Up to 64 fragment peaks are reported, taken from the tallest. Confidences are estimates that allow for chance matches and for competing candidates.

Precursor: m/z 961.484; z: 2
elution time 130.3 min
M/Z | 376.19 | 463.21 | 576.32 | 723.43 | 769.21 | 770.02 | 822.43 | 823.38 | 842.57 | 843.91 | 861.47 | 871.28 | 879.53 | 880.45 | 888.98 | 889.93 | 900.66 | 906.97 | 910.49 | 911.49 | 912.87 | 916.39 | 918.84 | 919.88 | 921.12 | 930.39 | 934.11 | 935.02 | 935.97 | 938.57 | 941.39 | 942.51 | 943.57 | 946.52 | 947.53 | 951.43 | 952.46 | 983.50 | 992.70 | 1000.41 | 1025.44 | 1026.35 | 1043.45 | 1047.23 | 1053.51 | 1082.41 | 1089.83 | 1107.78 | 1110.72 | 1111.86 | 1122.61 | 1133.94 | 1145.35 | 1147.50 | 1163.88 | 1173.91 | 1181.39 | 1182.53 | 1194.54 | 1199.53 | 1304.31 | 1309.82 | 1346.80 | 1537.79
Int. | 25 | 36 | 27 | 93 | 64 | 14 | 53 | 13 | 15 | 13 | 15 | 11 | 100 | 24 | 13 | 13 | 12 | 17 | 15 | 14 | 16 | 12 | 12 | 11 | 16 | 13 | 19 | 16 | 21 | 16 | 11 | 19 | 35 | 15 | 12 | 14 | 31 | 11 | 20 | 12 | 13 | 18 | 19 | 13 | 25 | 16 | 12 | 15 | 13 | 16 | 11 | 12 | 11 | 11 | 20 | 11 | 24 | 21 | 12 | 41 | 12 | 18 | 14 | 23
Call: MFYGNSDDIGVFLSK[TMT6plex]
Confidence: confident
Formula: C85[13C]4H133N18[15N]O26S; Intensity explained: 48%; Bonds covered: 9 of 14; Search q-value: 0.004; From protein: Recombining binding protein suppressor of hairless (RBPJ, Q06330); Measured neutral mass: 1920.953 Da
Assignments: 879.53 y6, 723.43 y4, 822.43 y5, 1199.53 b11, 463.21 y2, 952.46 precursor-H2O^2, 576.32 y3, 376.19 y1, 880.45 y6 13C, 1181.39 b11-H2O, 1182.53 b11-H2O 13C, 992.70 y7, 1043.45 b9, 1309.82 y10, 1026.35 b9-NH3, 1082.41 b10-H2O, 861.47 y6-H2O, 1107.78 y8, 823.38 y5 13C, 1025.44 b9-H2O, 930.39 b8

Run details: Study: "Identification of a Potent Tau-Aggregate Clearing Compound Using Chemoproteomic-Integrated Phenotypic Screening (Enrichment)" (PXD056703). Sample species: Homo sapiens. Conditions of this sample: strain: SH-SY5Y; material: cell lysate; extract: streptavidin enrichment of probe-labelled proteins. Cleaved with trypsin. Instrument: Orbitrap Fusion Lumos (fragmentation by CID). The fragment scans are low resolution (about ±0.5 m/z).